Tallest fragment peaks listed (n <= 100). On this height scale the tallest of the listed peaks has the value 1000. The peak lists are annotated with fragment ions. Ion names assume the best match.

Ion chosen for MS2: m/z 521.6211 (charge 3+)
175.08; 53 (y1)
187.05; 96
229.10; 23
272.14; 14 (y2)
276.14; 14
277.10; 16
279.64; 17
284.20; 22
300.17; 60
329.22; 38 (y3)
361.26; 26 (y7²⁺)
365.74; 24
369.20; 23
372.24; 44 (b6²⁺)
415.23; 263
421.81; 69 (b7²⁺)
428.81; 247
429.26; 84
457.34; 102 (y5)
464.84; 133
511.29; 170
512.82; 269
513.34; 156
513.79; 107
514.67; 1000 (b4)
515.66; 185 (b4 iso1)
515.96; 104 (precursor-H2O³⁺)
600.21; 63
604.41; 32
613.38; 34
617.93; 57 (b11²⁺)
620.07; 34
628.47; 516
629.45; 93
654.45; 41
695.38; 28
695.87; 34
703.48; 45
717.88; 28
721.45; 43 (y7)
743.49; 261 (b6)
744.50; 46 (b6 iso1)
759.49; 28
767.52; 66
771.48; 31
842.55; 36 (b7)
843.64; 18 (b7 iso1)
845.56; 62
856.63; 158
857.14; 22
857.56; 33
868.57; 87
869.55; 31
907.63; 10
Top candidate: IFRPTQVYTGAGPR
Match confidence: firm, 99%
Calculated mass: 1561.8365 Da
Mass error: +3.2 ppm
Explained intensity: 40%
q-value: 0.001

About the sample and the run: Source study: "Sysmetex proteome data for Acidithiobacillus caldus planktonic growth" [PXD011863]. Species of origin: Acidithiobacillus caldus. Conditions of this sample: material: planktonic cells. The sample was digested using trypsin. What were the spectra measured on? LTQ Orbitrap Elite. Fragments were measured at unit resolution, so match them within 0.5 m/z.